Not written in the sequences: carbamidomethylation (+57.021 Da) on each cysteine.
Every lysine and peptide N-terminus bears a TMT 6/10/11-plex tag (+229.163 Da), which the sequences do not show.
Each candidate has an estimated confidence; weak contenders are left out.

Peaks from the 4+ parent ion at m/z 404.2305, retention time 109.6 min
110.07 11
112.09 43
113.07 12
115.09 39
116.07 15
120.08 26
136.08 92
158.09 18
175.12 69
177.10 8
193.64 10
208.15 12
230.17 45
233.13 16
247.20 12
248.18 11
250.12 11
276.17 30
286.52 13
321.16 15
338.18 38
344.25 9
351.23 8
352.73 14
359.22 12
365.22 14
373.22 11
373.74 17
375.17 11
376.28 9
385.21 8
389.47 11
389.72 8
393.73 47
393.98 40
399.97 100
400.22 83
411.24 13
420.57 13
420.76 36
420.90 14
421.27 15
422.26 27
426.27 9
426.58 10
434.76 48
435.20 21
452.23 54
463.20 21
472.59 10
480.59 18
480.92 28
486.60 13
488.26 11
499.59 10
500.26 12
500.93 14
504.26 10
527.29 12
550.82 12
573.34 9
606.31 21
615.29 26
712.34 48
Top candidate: RGFRRPYNYR
Estimated probability: 0.99
Modifications: only the fixed ones | Calculated mass: 1612.8902 Da | Intensity explained: 52% | Bond coverage: 7 of 9 | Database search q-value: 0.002
Fragment matches:
175.12 y1 +R
338.18 y2 +Y
452.23 y3 +N
615.29 y4 +Y
712.34 y5 +P
193.64 b1++ +R
373.74 b4++ +GFR
158.09 y1-NH3
321.16 y2-NH3
435.20 y3-NH3
504.26 y7-NH3++
606.31 y9-NH3++
426.27 b2-NH3
573.34 b3-NH3
365.22 b4-NH3++
399.97 prec-NH3++++
375.17 internal-PYN
112.09 imm R-NH3
120.08 imm F
136.08 imm Y
230.17 tag ion
400.22 prec-NH3++++ 13C

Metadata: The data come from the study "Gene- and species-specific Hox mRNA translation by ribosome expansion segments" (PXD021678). The sample material stems from Mus musculus. 4xS1m aptamer RNA affinity pulldown from cryomilled lysates, RNase A elution, reduction/alkylation, trypsin digestion, C18 desalting, TMT 6plex labelling; nano-UPLC C18 180 min gradient, Orbitrap Elite data-dependent top-15 HCD. The sample: strain: C3H/10T1/2; material: cell lysate; extract: 4xS1m aptamer RNA pulldown, RNase A eluate. The digesting enzyme was trypsin. Spectra were acquired by HCD fragmentation; the instrument was LTQ Orbitrap Elite.